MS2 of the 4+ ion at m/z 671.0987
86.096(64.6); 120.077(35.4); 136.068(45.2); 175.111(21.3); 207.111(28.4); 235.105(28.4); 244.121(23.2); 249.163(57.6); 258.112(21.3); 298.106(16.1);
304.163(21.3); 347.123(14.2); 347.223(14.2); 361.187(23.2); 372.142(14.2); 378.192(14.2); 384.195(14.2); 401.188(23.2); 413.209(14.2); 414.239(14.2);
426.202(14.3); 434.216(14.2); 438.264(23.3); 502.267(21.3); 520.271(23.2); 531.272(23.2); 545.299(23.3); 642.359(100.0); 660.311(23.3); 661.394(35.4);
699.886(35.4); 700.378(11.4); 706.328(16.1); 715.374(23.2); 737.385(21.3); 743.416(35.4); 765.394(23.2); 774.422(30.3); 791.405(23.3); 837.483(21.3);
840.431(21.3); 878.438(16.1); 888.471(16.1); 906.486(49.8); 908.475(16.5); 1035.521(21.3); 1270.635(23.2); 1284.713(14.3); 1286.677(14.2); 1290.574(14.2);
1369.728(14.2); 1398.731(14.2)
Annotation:
- y2, 304.163
- y4, 545.299
- y5, 642.359
- y6, 743.416
- y7, 906.486
- y8, 1035.521
- b2, 235.105
- b5, 520.271
- y7-H2O, 888.471
- y15-H2O^2+, 878.438
- b5-H2O, 502.267
- a2, 207.111
- immonium L/I, 86.096
ID: SFLTALC(+57.02)DVGNLINQEYTPQIER
Chance of being right: 90%
Calculated monoisotopic mass: 2680.3167 Da
Error: +18.3 ppm
Matched intensity: 35%
Bond coverage: 8 of 22
Observed mass: 2680.366 Da
Order not shown by the fragments: S1-F2, L3-A5, L6-Q15, Q20-I21, E22-R23

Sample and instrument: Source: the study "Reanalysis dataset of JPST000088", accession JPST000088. This one is from Homo sapiens. Cleaved with trypsin. The experiment used TripleTOF 5600 as its mass spectrometer.